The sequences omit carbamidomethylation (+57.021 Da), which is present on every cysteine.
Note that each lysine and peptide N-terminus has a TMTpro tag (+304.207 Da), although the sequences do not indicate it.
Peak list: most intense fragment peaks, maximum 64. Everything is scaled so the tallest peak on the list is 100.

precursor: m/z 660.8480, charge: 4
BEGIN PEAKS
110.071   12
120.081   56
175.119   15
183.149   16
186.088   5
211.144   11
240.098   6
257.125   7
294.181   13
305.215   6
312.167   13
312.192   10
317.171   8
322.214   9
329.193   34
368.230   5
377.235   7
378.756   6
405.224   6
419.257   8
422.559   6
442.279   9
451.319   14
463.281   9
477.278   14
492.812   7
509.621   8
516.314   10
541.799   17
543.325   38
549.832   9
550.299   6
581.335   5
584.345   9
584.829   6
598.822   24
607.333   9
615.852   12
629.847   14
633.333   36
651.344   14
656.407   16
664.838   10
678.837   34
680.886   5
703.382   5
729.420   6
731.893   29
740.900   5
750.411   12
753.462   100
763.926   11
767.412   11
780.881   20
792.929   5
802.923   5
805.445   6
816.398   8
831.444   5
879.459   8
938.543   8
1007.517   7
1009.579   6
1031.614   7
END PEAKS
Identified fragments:
ion	m/z
y1	175.119
y3	329.193
y4	442.279
y5	543.325
y6	656.407
y7	753.462
y7 2+	377.235
y9	938.543
y10	1009.579
b5 2+	477.278
b6 2+	541.799
b7 2+	598.822
b8 2+	678.837
b10 2+	780.881
b11 2+	816.398
y3-NH3	312.167
y7-H2O 2+	368.230
b3-H3PO4 2+	322.214
b4-H3PO4 2+	378.756
b6-H3PO4 2+	492.812
b7-H3PO4 2+	549.832
b8-H3PO4 2+	629.847
b9-H3PO4 2+	703.382
b10-H3PO4 2+	731.893
b11-H3PO4 2+	767.412
b12-H3PO4 2+	802.923
b13-H3PO4 2+	831.444
internal PL-CO	183.149
internal GQ	186.088
internal PL	211.144
internal AGQ	257.125
internal PLT-H2O	294.181
internal PLT	312.192
imm F	120.081
cleaved tag	305.215
ID: RIS(ph)IVENCFGAAGQPLTIPGR
Confidence: 99%
Chemical formula: C106[13C]7H188N31[15N]2O35PS | Precursor error: +1.9 ppm | Explained intensity: 69% | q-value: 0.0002 | Organism: Homo sapiens

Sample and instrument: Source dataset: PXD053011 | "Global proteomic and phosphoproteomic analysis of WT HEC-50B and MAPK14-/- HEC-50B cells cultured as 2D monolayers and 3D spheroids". The sample derives from Homo sapiens. CSK lysis, reduction/alkylation, LysC/trypsin digestion, TMTpro 16plex labelling, pooling, high pH reversed-phase fractionation, Fe-NTA phosphopeptide enrichment; nanoLC on Aurora C18, 100 min gradient, Orbitrap Exploris 480 turboTMTpro, HCD. Sample conditions: strain: HEC-50B; material: cells; time: 12 days culture; extract: phosphopeptides (Fe-NTA enrichment); mixed conditions: wild type and MAPK14 knockout, 2D monolayer and 3D spheroid; fraction: 1. Protease used: trypsin. Spectra from Orbitrap Exploris 480, fragmentation method HCD.